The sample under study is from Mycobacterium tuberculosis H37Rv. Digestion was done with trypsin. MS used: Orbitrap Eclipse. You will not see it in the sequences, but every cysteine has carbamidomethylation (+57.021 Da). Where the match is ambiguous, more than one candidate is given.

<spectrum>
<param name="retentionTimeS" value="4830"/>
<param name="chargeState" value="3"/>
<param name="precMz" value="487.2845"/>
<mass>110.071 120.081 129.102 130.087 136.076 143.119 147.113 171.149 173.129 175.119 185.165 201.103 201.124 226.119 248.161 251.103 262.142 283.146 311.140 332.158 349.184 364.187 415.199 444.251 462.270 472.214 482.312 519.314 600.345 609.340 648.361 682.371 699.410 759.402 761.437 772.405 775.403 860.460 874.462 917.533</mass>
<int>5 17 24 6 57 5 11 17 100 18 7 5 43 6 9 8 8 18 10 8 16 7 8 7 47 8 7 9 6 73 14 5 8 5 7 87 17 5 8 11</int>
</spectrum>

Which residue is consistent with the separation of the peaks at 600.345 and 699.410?
Subtraction gives 99.065, which matches the residue mass of valine (V) (99.068).

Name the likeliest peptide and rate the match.
#1 VSDKLGVIESLATK - 99%

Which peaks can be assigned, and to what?
m/z 129.102: y1-18
m/z 130.087: y1-17
m/z 147.113: y1
m/z 248.161: y2
m/z 462.270: b9-18(2+)
m/z 519.314: y5
m/z 600.345: b6
m/z 648.361: y6
m/z 682.371: b7-17
m/z 699.410: b7
m/z 761.437: y7
m/z 917.533: y9
Further peaks fit a co-eluting peptide: SLYFLSSR [z=2] - y1 175.119, b2 201.124, y3 349.184, b3 364.187, y5 609.340, y6 772.405